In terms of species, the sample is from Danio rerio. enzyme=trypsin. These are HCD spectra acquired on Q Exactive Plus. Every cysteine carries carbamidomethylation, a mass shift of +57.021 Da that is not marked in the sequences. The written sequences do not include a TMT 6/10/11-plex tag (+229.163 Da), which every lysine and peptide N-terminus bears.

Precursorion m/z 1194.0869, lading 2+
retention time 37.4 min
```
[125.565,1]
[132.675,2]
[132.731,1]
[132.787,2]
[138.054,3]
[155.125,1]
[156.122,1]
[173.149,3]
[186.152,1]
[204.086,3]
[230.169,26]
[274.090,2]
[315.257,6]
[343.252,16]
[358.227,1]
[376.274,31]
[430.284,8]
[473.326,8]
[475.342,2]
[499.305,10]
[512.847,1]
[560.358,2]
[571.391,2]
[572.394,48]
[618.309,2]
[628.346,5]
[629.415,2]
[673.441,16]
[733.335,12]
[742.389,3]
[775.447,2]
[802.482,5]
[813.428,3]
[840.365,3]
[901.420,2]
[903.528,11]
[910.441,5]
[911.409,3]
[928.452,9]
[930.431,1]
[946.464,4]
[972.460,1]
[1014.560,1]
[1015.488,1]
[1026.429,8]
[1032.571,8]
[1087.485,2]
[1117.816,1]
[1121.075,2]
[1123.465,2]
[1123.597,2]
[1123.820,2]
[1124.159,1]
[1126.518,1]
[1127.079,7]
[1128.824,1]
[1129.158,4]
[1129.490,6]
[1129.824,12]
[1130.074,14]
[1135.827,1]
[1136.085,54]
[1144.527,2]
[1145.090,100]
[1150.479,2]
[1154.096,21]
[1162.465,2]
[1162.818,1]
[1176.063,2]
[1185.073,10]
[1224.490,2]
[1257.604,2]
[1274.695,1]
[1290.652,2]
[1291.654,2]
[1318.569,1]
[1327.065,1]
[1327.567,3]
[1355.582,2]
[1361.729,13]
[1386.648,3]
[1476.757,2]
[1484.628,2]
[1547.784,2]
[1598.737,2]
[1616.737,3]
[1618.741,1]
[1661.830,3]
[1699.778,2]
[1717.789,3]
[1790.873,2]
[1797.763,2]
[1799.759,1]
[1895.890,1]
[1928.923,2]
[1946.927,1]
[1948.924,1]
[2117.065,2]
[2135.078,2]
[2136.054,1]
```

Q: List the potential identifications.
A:
* LSS[+79.9663]ENADSEIETETPVK | 99%

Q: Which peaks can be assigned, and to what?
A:
376.274: y1
475.342: y2
572.394: y3
673.441: y4
802.482: y5
903.528: y6
1032.571: y7
1274.695: y9
1361.729: y10
1476.757: y11
1547.784: y12
1661.830: y13
1790.873: y14
343.252: b1
430.284: b2
840.365: b5
911.409: b6
1026.429: b7
1355.582: b10
1484.628: b11
1014.560: y7-18
1946.927: y16-98
499.305: b3-98
628.346: b4-98
742.389: b5-98
813.428: b6-98
928.452: b7-98
1015.488: b8-98
1144.527: b9-98
1224.490: b9-18
1257.604: b10-98
1386.648: b11-98
1616.737: b13-98
1717.789: b14-98
1797.763: b14-18
315.257: a1
1145.090: precursor-98^2
1185.073: precursor-18^2
230.169: whole tag

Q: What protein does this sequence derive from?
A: Vitellogenin 2 (vtg2, Q1MTC4), residues 947 to 963.

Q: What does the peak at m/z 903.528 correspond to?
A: It is y6 at m/z 903.528: the last 6 residues (TETPVK), charge 1+.

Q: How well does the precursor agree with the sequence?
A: We calculate m/z 1194.0852, so the error is +1.4 ppm.